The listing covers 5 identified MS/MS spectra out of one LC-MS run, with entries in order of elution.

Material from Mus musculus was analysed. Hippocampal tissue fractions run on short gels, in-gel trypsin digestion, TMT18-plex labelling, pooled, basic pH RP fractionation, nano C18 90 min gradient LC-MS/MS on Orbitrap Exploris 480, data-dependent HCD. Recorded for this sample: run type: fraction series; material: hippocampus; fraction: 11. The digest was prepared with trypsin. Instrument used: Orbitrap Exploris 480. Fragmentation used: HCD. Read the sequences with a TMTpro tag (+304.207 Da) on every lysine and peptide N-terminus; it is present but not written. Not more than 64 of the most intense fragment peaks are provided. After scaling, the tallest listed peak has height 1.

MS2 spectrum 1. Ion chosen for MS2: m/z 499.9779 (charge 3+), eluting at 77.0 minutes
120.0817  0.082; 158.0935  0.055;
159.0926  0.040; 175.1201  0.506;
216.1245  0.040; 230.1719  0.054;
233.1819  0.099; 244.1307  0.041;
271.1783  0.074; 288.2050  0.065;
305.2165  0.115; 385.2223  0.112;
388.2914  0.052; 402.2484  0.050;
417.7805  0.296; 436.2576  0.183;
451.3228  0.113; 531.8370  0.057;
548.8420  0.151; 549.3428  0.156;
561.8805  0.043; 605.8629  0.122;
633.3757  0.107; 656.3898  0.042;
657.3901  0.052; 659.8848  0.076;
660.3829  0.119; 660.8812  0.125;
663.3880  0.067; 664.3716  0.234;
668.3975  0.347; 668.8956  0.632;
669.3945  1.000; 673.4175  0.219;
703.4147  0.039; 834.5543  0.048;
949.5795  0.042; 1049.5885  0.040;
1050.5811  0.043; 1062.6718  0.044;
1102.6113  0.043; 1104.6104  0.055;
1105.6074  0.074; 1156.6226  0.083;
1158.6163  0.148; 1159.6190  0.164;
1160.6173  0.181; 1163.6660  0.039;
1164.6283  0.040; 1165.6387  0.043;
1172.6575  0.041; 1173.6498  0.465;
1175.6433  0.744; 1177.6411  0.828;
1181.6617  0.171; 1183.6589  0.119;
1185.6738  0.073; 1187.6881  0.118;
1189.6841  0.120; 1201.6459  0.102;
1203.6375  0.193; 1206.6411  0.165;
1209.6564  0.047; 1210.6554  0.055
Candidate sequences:
* MIDKNLR, probability 99%
Modifications: only the fixed ones; Formula: C53[13C]14H118N14[15N]4O17S; Monoisotopic mass: 1496.8994 Da; Precursor mass error: +8.3 ppm; Matched intensity: 23%; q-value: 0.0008; Source protein: Guanine nucleotide-binding protein G(i) subunit alpha-2 (Gnai2, P08752)
Identified fragments:
120.0817  0.082 <none>; 158.0935  0.055 <y1-NH3>;
159.0926  0.040 <none>; 175.1201  0.506 <y1>;
216.1245  0.040 <none>; 230.1719  0.054 <none>;
233.1819  0.099 <none>; 244.1307  0.041 <none>;
271.1783  0.074 <y2-NH3>; 288.2050  0.065 <y2>;
305.2165  0.115 <tag ion>; 385.2223  0.112 <y3-NH3>;
388.2914  0.052 <none>; 402.2484  0.050 <y3>;
417.7805  0.296 <y4^2+>; 436.2576  0.183 <b1>;
451.3228  0.113 <none>; 531.8370  0.057 <y6^2+>;
548.8420  0.151 <b4^2+>; 549.3428  0.156 <b2>;
561.8805  0.043 <none>; 605.8629  0.122 <b5^2+>;
633.3757  0.107 <none>; 656.3898  0.042 <none>;
657.3901  0.052 <none>; 659.8848  0.076 <none>;
660.3829  0.119 <none>; 660.8812  0.125 <none>;
663.3880  0.067 <none>; 664.3716  0.234 <b3>;
668.3975  0.347 <none>; 668.8956  0.632 <none>;
669.3945  1.000 <none>; 673.4175  0.219 <none>;
703.4147  0.039 <none>; 834.5543  0.048 <y4>;
949.5795  0.042 <y5>; 1049.5885  0.040 <none>;
1050.5811  0.043 <none>; 1062.6718  0.044 <y6>;
1102.6113  0.043 <none>; 1104.6104  0.055 <none>;
1105.6074  0.074 <none>; 1156.6226  0.083 <none>;
1158.6163  0.148 <none>; 1159.6190  0.164 <none>;
1160.6173  0.181 <none>; 1163.6660  0.039 <none>;
1164.6283  0.040 <none>; 1165.6387  0.043 <none>;
1172.6575  0.041 <none>; 1173.6498  0.465 <none>;
1175.6433  0.744 <none>; 1177.6411  0.828 <none>;
1181.6617  0.171 <none>; 1183.6589  0.119 <none>;
1185.6738  0.073 <none>; 1187.6881  0.118 <none>;
1189.6841  0.120 <none>; 1201.6459  0.102 <none>;
1203.6375  0.193 <none>; 1206.6411  0.165 <none>;
1209.6564  0.047 <none>; 1210.6554  0.055 <none>

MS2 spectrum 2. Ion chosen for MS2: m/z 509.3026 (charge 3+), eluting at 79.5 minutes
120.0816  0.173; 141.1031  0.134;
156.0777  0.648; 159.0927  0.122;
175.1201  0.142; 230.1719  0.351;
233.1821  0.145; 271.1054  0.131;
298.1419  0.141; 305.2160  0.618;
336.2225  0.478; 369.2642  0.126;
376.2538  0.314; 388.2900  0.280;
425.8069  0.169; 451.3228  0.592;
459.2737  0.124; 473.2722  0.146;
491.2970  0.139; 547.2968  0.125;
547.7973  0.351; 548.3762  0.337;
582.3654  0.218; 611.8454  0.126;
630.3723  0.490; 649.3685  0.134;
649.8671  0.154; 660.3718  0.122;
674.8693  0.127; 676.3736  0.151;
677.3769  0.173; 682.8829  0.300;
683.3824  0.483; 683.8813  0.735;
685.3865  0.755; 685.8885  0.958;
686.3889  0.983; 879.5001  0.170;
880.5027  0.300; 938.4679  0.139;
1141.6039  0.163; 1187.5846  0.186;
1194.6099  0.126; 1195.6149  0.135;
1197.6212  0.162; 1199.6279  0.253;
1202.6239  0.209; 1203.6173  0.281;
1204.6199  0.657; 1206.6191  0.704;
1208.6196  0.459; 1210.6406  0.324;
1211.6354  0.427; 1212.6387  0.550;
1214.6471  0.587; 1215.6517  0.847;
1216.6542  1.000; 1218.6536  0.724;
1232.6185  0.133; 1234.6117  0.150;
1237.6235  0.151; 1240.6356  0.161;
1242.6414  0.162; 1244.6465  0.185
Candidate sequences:
* WRPAEMK, probability 90%
Modifications: only the fixed ones; Formula: C57[13C]14H114N14[15N]4O16S; Monoisotopic mass: 1524.8732 Da; Precursor mass error: +8.4 ppm; Matched intensity: 11%; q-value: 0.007; Source protein: Ubiquitin carboxyl-terminal hydrolase 47 (Usp47, Q8BY87)
Identified fragments:
120.0816  0.173 <none>; 141.1031  0.134 <none>;
156.0777  0.648 <none>; 159.0927  0.122 <Imm-W>;
175.1201  0.142 <none>; 230.1719  0.351 <none>;
233.1821  0.145 <none>; 271.1054  0.131 <none>;
298.1419  0.141 <none>; 305.2160  0.618 <tag ion>;
336.2225  0.478 <none>; 369.2642  0.126 <none>;
376.2538  0.314 <none>; 388.2900  0.280 <none>;
425.8069  0.169 <none>; 451.3228  0.592 <y1>;
459.2737  0.124 <none>; 473.2722  0.146 <none>;
491.2970  0.139 <b1>; 547.2968  0.125 <none>;
547.7973  0.351 <none>; 548.3762  0.337 <none>;
582.3654  0.218 <y2>; 611.8454  0.126 <none>;
630.3723  0.490 <b2-NH3>; 649.3685  0.134 <none>;
649.8671  0.154 <none>; 660.3718  0.122 <none>;
674.8693  0.127 <none>; 676.3736  0.151 <none>;
677.3769  0.173 <none>; 682.8829  0.300 <none>;
683.3824  0.483 <none>; 683.8813  0.735 <none>;
685.3865  0.755 <none>; 685.8885  0.958 <none>;
686.3889  0.983 <none>; 879.5001  0.170 <y5>;
880.5027  0.300 <none>; 938.4679  0.139 <none>;
1141.6039  0.163 <none>; 1187.5846  0.186 <none>;
1194.6099  0.126 <none>; 1195.6149  0.135 <none>;
1197.6212  0.162 <none>; 1199.6279  0.253 <none>;
1202.6239  0.209 <none>; 1203.6173  0.281 <none>;
1204.6199  0.657 <none>; 1206.6191  0.704 <none>;
1208.6196  0.459 <none>; 1210.6406  0.324 <none>;
1211.6354  0.427 <none>; 1212.6387  0.550 <none>;
1214.6471  0.587 <none>; 1215.6517  0.847 <none>;
1216.6542  1.000 <none>; 1218.6536  0.724 <none>;
1232.6185  0.133 <none>; 1234.6117  0.150 <none>;
1237.6235  0.151 <none>; 1240.6356  0.161 <none>;
1242.6414  0.162 <none>; 1244.6465  0.185 <none>

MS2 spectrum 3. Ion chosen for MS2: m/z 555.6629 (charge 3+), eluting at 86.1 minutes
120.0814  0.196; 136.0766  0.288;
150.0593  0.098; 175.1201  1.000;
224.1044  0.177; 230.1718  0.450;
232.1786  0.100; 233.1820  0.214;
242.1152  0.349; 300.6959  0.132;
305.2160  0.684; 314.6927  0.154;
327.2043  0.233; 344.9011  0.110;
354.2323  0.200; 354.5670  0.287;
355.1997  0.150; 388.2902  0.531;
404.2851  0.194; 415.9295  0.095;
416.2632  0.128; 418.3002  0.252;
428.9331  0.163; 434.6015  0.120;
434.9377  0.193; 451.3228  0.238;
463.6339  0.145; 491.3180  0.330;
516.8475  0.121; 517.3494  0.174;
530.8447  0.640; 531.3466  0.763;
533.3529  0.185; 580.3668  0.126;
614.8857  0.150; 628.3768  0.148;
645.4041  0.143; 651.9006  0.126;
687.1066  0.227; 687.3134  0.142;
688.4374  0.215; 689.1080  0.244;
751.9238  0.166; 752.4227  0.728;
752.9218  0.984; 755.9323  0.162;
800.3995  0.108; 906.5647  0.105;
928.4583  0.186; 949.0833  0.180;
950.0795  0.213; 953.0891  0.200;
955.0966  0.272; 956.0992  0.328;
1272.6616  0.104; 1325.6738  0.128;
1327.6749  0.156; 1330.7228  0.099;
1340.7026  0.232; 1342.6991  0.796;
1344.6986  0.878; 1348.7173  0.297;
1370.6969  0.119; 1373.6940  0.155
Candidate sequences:
* KQLSYFDR, probability 90%
Modifications: only the fixed ones; Formula: C64[13C]14H123N15[15N]4O20; Monoisotopic mass: 1663.9543 Da; Precursor mass error: +7.5 ppm; Matched intensity: 17%; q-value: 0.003; Source protein: Tight junction protein 1 (Tjp1, P39447)
Identified fragments:
120.0814  0.196 <Imm-F>; 136.0766  0.288 <Imm-Y>;
150.0593  0.098 <none>; 175.1201  1.000 <y1>;
224.1044  0.177 <none>; 230.1718  0.450 <none>;
232.1786  0.100 <none>; 233.1820  0.214 <none>;
242.1152  0.349 <none>; 300.6959  0.132 <none>;
305.2160  0.684 <tag ion>; 314.6927  0.154 <none>;
327.2043  0.233 <none>; 344.9011  0.110 <none>;
354.2323  0.200 <none>; 354.5670  0.287 <none>;
355.1997  0.150 <none>; 388.2902  0.531 <none>;
404.2851  0.194 <none>; 415.9295  0.095 <none>;
416.2632  0.128 <none>; 418.3002  0.252 <none>;
428.9331  0.163 <none>; 434.6015  0.120 <none>;
434.9377  0.193 <none>; 451.3228  0.238 <none>;
463.6339  0.145 <none>; 491.3180  0.330 <none>;
516.8475  0.121 <none>; 517.3494  0.174 <none>;
530.8447  0.640 <none>; 531.3466  0.763 <none>;
533.3529  0.185 <b4^2+>; 580.3668  0.126 <none>;
614.8857  0.150 <b5^2+>; 628.3768  0.148 <none>;
645.4041  0.143 <none>; 651.9006  0.126 <none>;
687.1066  0.227 <none>; 687.3134  0.142 <y5>;
688.4374  0.215 <none>; 689.1080  0.244 <none>;
751.9238  0.166 <none>; 752.4227  0.728 <none>;
752.9218  0.984 <none>; 755.9323  0.162 <none>;
800.3995  0.108 <y6>; 906.5647  0.105 <none>;
928.4583  0.186 <y7>; 949.0833  0.180 <none>;
950.0795  0.213 <none>; 953.0891  0.200 <none>;
955.0966  0.272 <none>; 956.0992  0.328 <none>;
1272.6616  0.104 <none>; 1325.6738  0.128 <none>;
1327.6749  0.156 <none>; 1330.7228  0.099 <none>;
1340.7026  0.232 <none>; 1342.6991  0.796 <none>;
1344.6986  0.878 <none>; 1348.7173  0.297 <none>;
1370.6969  0.119 <none>; 1373.6940  0.155 <none>

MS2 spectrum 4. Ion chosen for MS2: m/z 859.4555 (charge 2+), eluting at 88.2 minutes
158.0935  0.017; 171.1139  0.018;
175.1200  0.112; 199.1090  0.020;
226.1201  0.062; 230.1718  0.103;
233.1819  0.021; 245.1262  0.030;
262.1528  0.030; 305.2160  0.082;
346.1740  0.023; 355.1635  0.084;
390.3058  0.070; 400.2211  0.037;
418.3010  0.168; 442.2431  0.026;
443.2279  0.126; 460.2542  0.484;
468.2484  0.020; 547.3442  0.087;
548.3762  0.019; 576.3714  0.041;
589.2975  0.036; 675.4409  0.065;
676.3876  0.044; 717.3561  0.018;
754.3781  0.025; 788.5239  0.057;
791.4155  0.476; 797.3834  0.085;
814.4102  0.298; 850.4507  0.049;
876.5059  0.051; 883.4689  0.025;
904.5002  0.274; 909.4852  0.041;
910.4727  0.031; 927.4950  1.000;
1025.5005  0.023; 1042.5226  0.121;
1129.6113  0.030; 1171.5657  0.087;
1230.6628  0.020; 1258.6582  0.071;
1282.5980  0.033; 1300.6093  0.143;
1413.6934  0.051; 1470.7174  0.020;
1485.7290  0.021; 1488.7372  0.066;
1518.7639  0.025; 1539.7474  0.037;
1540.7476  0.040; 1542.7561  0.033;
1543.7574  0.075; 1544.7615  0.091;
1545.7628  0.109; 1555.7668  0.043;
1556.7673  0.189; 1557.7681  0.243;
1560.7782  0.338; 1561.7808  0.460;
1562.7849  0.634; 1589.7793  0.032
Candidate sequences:
* LEEDLPQEPTSR, probability 99%
Modifications: only the fixed ones; Formula: C67[13C]7H121N17[15N]2O27; Monoisotopic mass: 1716.8855 Da; Precursor mass error: +6.4 ppm; Matched intensity: 60%; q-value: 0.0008; Source protein: Alpha-adducin (Add1, Q9QYC0)
Identified fragments:
158.0935  0.017 <y1-NH3>; 171.1139  0.018 <internal-PT-CO>;
175.1200  0.112 <y1>; 199.1090  0.020 <internal-PT>;
226.1201  0.062 <internal-PQ>; 230.1718  0.103 <none>;
233.1819  0.021 <none>; 245.1262  0.030 <y2-NH3>;
262.1528  0.030 <y2>; 305.2160  0.082 <tag ion>;
346.1740  0.023 <y3-NH3>; 355.1635  0.084 <internal-PQE>;
390.3058  0.070 <a1>; 400.2211  0.037 <none>;
418.3010  0.168 <b1>; 442.2431  0.026 <y4-H2O>;
443.2279  0.126 <y4-NH3>; 460.2542  0.484 <y4>;
468.2484  0.020 <internal-LPQE>; 547.3442  0.087 <b2>;
548.3762  0.019 <none>; 576.3714  0.041 <none>;
589.2975  0.036 <y5>; 675.4409  0.065 <none>;
676.3876  0.044 <b3>; 717.3561  0.018 <y6>;
754.3781  0.025 <none>; 788.5239  0.057 <none>;
791.4155  0.476 <b4>; 797.3834  0.085 <y7-NH3>;
814.4102  0.298 <y7>; 850.4507  0.049 <precursor-H2O^2+>;
876.5059  0.051 <a5>; 883.4689  0.025 <none>;
904.5002  0.274 <b5>; 909.4852  0.041 <y8-H2O>;
910.4727  0.031 <y8-NH3>; 927.4950  1.000 <y8>;
1025.5005  0.023 <y9-NH3>; 1042.5226  0.121 <y9>;
1129.6113  0.030 <b7>; 1171.5657  0.087 <y10>;
1230.6628  0.020 <a8>; 1258.6582  0.071 <b8>;
1282.5980  0.033 <y11-H2O>; 1300.6093  0.143 <y11>;
1413.6934  0.051 <none>; 1470.7174  0.020 <none>;
1485.7290  0.021 <none>; 1488.7372  0.066 <none>;
1518.7639  0.025 <none>; 1539.7474  0.037 <none>;
1540.7476  0.040 <none>; 1542.7561  0.033 <none>;
1543.7574  0.075 <none>; 1544.7615  0.091 <none>;
1545.7628  0.109 <none>; 1555.7668  0.043 <none>;
1556.7673  0.189 <none>; 1557.7681  0.243 <none>;
1560.7782  0.338 <none>; 1561.7808  0.460 <none>;
1562.7849  0.634 <none>; 1589.7793  0.032 <none>

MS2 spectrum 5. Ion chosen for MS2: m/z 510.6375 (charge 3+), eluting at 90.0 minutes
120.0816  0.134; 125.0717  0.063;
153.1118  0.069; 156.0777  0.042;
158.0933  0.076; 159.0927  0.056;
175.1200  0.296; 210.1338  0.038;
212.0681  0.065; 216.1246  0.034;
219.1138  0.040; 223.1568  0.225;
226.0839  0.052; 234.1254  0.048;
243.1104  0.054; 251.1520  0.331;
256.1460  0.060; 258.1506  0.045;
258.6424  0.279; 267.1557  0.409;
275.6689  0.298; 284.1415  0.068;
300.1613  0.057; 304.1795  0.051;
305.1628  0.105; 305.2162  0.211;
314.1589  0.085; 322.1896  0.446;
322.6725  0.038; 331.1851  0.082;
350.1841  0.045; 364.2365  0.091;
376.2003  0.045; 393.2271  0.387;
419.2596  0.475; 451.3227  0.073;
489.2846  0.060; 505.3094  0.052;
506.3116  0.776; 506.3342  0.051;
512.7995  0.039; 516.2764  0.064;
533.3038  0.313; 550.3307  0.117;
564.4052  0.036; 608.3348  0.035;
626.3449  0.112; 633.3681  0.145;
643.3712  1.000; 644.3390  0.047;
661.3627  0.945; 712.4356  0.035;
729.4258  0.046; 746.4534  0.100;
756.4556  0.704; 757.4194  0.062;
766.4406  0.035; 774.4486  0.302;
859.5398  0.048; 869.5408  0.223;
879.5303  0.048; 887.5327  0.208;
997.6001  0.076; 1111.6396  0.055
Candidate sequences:
* NNQLLHLAFR, probability 99%
Modifications: only the fixed ones; Formula: C63[13C]7H113N19[15N]2O17; Monoisotopic mass: 1528.8799 Da; Precursor mass error: +7.0 ppm; Matched intensity: 78%; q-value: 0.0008; Source protein: Protein rogdi homolog (Rogdi, Q3TDK6)
Identified fragments:
120.0816  0.134 <Imm-F>; 125.0717  0.063 <none>;
153.1118  0.069 <none>; 156.0777  0.042 <none>;
158.0933  0.076 <y1-NH3>; 159.0927  0.056 <none>;
175.1200  0.296 <y1>; 210.1338  0.038 <none>;
212.0681  0.065 <none>; 216.1246  0.034 <none>;
219.1138  0.040 <internal-AF>; 223.1568  0.225 <internal-LH-CO>;
226.0839  0.052 <none>; 234.1254  0.048 <none>;
243.1104  0.054 <internal-NQ>; 251.1520  0.331 <internal-LH>;
256.1460  0.060 <none>; 258.1506  0.045 <none>;
258.6424  0.279 <none>; 267.1557  0.409 <none>;
275.6689  0.298 <none>; 284.1415  0.068 <none>;
300.1613  0.057 <none>; 304.1795  0.051 <y2-H2O>;
305.1628  0.105 <y2-NH3>; 305.2162  0.211 <tag ion>;
314.1589  0.085 <none>; 322.1896  0.446 <y2>;
322.6725  0.038 <none>; 331.1851  0.082 <none>;
350.1841  0.045 <none>; 364.2365  0.091 <internal-LLH>;
376.2003  0.045 <y3-NH3>; 393.2271  0.387 <y3>;
419.2596  0.475 <b1>; 451.3227  0.073 <none>;
489.2846  0.060 <y4-NH3>; 505.3094  0.052 <a2>;
506.3116  0.776 <y4>; 506.3342  0.051 <none>;
512.7995  0.039 <b6^2+>; 516.2764  0.064 <b2-NH3>;
533.3038  0.313 <b2>; 550.3307  0.117 <none>;
564.4052  0.036 <none>; 608.3348  0.035 <none>;
626.3449  0.112 <y5-NH3>; 633.3681  0.145 <a3>;
643.3712  1.000 <y5>; 644.3390  0.047 <b3-NH3>;
661.3627  0.945 <b3>; 712.4356  0.035 <none>;
729.4258  0.046 <none>; 746.4534  0.100 <a4>;
756.4556  0.704 <y6>; 757.4194  0.062 <b4-NH3>;
766.4406  0.035 <none>; 774.4486  0.302 <b4>;
859.5398  0.048 <a5>; 869.5408  0.223 <y7>;
879.5303  0.048 <none>; 887.5327  0.208 <b5>;
997.6001  0.076 <y8>; 1111.6396  0.055 <y9>